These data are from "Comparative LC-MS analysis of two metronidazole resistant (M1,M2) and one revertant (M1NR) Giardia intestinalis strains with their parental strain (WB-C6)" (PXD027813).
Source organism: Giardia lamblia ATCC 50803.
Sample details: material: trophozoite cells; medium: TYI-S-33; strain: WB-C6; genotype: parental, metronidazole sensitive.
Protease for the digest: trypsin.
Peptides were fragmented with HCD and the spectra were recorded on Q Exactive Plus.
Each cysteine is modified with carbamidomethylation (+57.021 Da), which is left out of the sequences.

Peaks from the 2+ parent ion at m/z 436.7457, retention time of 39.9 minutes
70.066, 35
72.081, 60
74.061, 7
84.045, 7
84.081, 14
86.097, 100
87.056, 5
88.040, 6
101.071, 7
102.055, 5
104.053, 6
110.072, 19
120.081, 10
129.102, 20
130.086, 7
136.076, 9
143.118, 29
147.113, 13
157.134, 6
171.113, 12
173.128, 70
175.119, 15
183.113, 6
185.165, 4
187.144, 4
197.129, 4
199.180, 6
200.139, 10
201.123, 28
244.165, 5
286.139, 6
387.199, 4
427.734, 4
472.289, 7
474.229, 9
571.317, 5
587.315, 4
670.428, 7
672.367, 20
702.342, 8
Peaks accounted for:
- 175.119: y1
- 571.317: y5
- 672.367: y6
- 201.123: b2
- 183.113: b2-H2O
- 173.128: a2
- 427.734: parent-H2O++
- 70.066: imm. P
- 74.061: imm. T
- 84.045: imm. E-H2O
- 86.097: imm. L/I
- 102.055: imm. E
Candidates, best first:
  SITGELPR 90%
Mods: none | Mass error: +0.6 ppm | Backbone bonds with an ion: 3 of 7 | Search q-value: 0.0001 | Protein match: CTP synthase (GL50803_004507, A8B3M2) | Organism: Giardia intestinalis | Precursor neutral mass: 871.477 Da | Stretches of unproven order: S1-I2, G4-P7
Looks chimeric with: GLDLSPDR (2+, m/z 436.73): b2 171.113, b3 286.139, y3 387.199, y4 474.229, y5 587.315, y6 702.342